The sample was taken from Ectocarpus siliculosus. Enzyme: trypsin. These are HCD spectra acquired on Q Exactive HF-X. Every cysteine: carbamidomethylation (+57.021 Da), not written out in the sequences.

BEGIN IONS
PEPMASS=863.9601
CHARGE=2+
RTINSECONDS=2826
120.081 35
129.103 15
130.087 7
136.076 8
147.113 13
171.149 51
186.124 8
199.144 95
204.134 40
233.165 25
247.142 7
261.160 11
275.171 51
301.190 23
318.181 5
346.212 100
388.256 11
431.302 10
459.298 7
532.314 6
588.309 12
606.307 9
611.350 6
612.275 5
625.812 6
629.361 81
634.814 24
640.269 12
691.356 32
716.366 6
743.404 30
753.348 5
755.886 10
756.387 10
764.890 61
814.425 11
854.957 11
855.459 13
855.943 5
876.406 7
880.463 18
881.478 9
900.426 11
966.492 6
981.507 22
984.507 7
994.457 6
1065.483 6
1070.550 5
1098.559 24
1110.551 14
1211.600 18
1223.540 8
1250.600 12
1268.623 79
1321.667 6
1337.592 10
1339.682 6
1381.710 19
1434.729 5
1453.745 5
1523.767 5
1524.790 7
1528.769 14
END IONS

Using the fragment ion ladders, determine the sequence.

The precursor's neutral mass is 1725.906 Da, given m/z 863.9601 and charge 2+.

y-ion ladder, read starting at the C-terminus, from H2O plus a proton (19.018):
y1 147.113: +128.095 = K
y2 204.134: +57.021 = G
y3 275.171: +71.037 = A
y4 388.256: +113.085 = L/I
y6 532.314: +144.058 = a gap that fits G + S (order open)
y7 629.361: +97.047 = P
y8 743.404: +114.043 = N
y9 880.463: +137.059 = H
y10 981.507: +101.044 = T
y11 1110.551: +129.044 = E
y12 1211.600: +101.049 = T
y13 1268.623: +57.023 = G
y14 1381.710: +113.087 = L/I
y15 1528.769: +147.059 = F
Taking the last y ion from MH+ leaves 198.14 = a mass that would fit V + V

Starting from a proton (1.007), the b series reads from the N-terminus:
b2 199.144: +198.137 = a mass that would fit V + V
b3 346.212: +147.068 = F
b4 459.298: +113.086 = L/I
b(n) 984.507: +525.209 = a gap, not read here
b(n) 1098.559: +114.052 = N

So far the sequence reads [198.137 Da]FLGTETHNP[144.058 Da]LAGK, with masses in place of the unread parts. Each L may be isoleucine.

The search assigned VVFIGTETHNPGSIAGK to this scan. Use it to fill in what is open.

VV weighs 198.137, for the gap of 198.137.
GS weighs 144.053, for the gap of 144.058.
Calculated mass 1725.905 Da; observed 1725.906 Da.

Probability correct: 99%
Ion assignments: y1 (147.113); y2 (204.134); y3 (275.171); y4 (388.256); y6 (532.314); y7 (629.361); y8 (743.404); y9 (880.463); y10 (981.507); y11 (1110.551); y12 (1211.600); y12²⁺ (606.307); y13 (1268.623); y13²⁺ (634.814); y14 (1381.710); y14²⁺ (691.356); y15 (1528.769); y15²⁺ (764.890); y16²⁺ (814.425); b2 (199.144); b3 (346.212); b4 (459.298); b9 (984.507); b10 (1098.559); y1-H2O (129.103); y1-NH3 (130.087); y2-H2O (186.124); y7-H2O (611.350); y13-H2O (1250.600); y13-H2O²⁺ (625.812); y15-H2O²⁺ (755.886); b14-H2O (1434.729); a2 (171.149); a4 (431.302); precursor-H2O²⁺ (854.957); internal FI-CO (233.165); internal VF (247.142); internal FI (261.160); internal FIG (318.181); immonium F (120.081); y15-H2O²⁺ isotope (756.387); precursor-H2O²⁺ isotope (855.459)
Another precursor seems to contribute: GGLYGGPSYCGAPTSQR [z=2] - y5 (588.309); y7 (716.366); y11 (1223.540); y13 (1337.592)